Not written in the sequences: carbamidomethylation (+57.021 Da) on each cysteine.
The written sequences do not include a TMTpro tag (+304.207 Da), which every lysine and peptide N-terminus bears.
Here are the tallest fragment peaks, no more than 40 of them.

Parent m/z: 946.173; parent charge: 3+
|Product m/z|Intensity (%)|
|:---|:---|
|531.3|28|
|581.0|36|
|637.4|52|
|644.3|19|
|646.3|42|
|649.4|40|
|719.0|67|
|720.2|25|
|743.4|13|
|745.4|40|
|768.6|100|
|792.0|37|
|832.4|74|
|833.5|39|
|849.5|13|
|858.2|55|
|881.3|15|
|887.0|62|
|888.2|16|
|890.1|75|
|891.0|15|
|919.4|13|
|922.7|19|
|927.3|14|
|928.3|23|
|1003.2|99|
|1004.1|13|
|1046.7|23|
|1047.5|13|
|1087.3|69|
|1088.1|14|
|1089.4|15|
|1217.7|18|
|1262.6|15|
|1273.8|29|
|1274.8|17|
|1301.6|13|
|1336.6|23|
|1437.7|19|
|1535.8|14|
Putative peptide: GLAADQTQALYVGDAILSVN[Deamidated]GADLR
Reliability: 90%
PTMs: deamidation on N20; Chemical formula: C117[13C]7H203N31[15N]2O42; Calculated mass: 2835.4939 Da; Bond coverage: 10 of 24; Source protein: Beta-1-syntrophin (SNTB1, Q13884); Measured neutral mass: 2835.497 Da
Annotation: 531.3 y5 | 581.0 b9++ | 637.4 b10++ | 646.3 y6 | 719.0 b11++ | 745.4 y7 | 768.6 b12++ | 832.4 y8 | 833.5 y8 13C | 890.1 b15++ | 1003.2 b17++ | 1046.7 b18++ | 1087.3 b19-H2O++ | 1217.7 b22++ | 1273.8 b10 | 1274.8 b10 13C | 1301.6 y13 | 1535.8 b12

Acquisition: Organism(s): Homo sapiens. The sample: material: retina (macular punch inferior to fovea); mixed in multiplex: post-mortem interval 12 h and 18 h, 7 donors; fraction: high pH fraction 23% acetonitrile. Digestion protease: trypsin. The mass spectrometer used was Orbitrap Eclipse, with CID as the fragmentation method. MS2 resolution: low (0.5 m/z tolerance).